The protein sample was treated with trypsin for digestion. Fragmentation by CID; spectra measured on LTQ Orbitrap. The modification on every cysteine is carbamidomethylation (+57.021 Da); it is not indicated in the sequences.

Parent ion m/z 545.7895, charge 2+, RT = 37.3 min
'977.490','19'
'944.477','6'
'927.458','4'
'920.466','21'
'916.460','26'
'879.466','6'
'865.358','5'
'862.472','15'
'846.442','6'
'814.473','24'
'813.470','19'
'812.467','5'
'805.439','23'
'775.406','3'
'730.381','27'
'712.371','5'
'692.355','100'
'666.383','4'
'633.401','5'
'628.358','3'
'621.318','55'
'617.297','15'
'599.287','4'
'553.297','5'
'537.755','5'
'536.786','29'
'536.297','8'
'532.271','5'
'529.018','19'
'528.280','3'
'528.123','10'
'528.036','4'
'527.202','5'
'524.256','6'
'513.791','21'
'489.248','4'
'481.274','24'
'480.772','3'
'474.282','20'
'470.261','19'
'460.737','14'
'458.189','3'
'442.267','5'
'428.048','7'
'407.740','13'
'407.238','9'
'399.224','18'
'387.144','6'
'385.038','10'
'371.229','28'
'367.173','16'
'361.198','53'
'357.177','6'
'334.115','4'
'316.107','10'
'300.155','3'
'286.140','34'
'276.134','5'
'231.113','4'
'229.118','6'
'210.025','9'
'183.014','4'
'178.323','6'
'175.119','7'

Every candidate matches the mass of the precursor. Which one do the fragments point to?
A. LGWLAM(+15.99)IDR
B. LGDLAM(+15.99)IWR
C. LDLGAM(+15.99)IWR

(B)

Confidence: 0.99
Peaks accounted for:
| m/z | ion |
|---|---|
| 175.119 | y1 |
| 229.118 | internal DL |
| 286.140 | b3 |
| 300.155 | internal DLA |
| 357.177 | internal GDLA |
| 361.198 | y2 |
| 371.229 | a4 |
| 399.224 | b4 |
| 442.267 | a5 |
| 460.737 | y7++ |
| 470.261 | b5 |
| 474.282 | y3 |
| 489.248 | y8++ |
| 513.791 | parent-CH4SO++ |
| 536.786 | parent-H2O++ |
| 553.297 | b6-CH4SO |
| 599.287 | b6-H2O |
| 617.297 | b6 |
| 621.318 | y4 |
| 628.358 | y5-CH4SO |
| 666.383 | b7-CH4SO |
| 692.355 | y5 |
| 712.371 | b7-H2O |
| 730.381 | b7 |
| 805.439 | y6 |
| 916.460 | b8 |
| 920.466 | y7 |
| 977.490 | y8 |